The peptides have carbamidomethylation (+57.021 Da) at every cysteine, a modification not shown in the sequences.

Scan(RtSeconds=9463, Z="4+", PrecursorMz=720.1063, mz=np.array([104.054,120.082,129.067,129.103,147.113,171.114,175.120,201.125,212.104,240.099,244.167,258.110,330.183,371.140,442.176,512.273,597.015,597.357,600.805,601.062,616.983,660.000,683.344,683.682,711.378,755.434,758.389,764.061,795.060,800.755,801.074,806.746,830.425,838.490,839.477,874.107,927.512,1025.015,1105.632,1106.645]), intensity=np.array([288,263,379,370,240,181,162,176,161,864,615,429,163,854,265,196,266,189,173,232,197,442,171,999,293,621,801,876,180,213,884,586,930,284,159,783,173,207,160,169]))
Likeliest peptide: EQMAQQLAEETQGFQRTLEAERQR [probable]
PTMs: none
Theoretical neutral mass: 2876.3835 Da
Protein match: Plectin (PLEC, Q15149)
Measured neutral mass: 2876.396 Da
Order not shown by the fragments: E1-Q2, Q6-L7, E10-E19, A20-Q23
Fragment assignments: 104.05 M immonium, 120.08 F immonium, 175.12 y1, 240.10 b2-H2O, 258.11 b2, 330.18 y5^2, 371.14 b3-H2O, 442.18 b4-H2O, 616.98 y15^3, 660.00 y16^3, 683.68 y17^3, 764.06 y19^3, 806.75 y20^3, 830.43 y21^3, 874.11 y22^3, 1025.02 y17^2

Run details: Organism: Homo sapiens. The sample: method: Q Exactive, LC-MS/MS. Digestion protease: trypsin. The peptide ions were fragmented by HCD.